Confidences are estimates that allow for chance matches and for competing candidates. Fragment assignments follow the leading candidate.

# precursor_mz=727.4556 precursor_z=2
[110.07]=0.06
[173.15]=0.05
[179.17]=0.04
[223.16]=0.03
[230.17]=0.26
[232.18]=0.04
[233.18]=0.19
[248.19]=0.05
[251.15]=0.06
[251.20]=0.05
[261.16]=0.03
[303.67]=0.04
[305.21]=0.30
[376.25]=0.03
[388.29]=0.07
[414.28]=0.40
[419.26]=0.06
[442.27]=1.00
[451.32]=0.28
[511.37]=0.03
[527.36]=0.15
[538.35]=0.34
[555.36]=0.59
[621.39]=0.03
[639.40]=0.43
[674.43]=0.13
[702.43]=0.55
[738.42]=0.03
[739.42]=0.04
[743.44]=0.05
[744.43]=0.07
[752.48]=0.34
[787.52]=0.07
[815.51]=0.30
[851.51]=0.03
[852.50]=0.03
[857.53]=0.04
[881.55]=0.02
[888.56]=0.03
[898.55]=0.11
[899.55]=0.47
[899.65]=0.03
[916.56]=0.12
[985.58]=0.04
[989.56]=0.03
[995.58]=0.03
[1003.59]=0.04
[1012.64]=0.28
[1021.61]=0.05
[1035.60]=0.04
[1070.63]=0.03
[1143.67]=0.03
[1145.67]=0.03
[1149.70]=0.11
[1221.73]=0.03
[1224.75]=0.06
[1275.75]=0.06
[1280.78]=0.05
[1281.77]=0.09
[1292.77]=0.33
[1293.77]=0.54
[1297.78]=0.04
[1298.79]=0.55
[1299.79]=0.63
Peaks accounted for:
m/z 442.27: b1+
m/z 555.36: b2+
m/z 702.43: b3+
m/z 899.55: y5+
m/z 639.40: y3+
m/z 414.28: a1+
m/z 538.35: y2+
m/z 752.48: y4+
m/z 305.21: whole tag
m/z 815.51: b4+
m/z 451.32: y1+
m/z 1012.64: y6+
m/z 527.36: a2+
m/z 674.43: a3+
m/z 916.56: b5+
m/z 898.55: b5-H2O+
m/z 787.52: a4+
m/z 110.07: imm H
m/z 1003.59: b6+
m/z 985.58: b6-H2O+
m/z 888.56: a5+
m/z 261.16: int LF
m/z 621.39: y3-H2O+
m/z 881.55: y5-H2O+
Ranking:
  (+304.21)-HLFLTSK(+304.21)	0.99
Elemental formula: C56[13C]14H114N12[15N]4O16; Precursor mass error: +1.1 ppm; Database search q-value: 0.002; Source protein: Obg-like ATPase 1 (OLA1, Q9NTK5); Residues: 217-223; Measured neutral mass: 1452.897 Da; Order not shown by the fragments: none

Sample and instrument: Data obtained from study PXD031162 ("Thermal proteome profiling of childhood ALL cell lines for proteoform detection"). The sample analysed here came from Homo sapiens. Protease for the digest: trypsin. The instrument in this experiment was Q Exactive HF; ions were fragmented by HCD.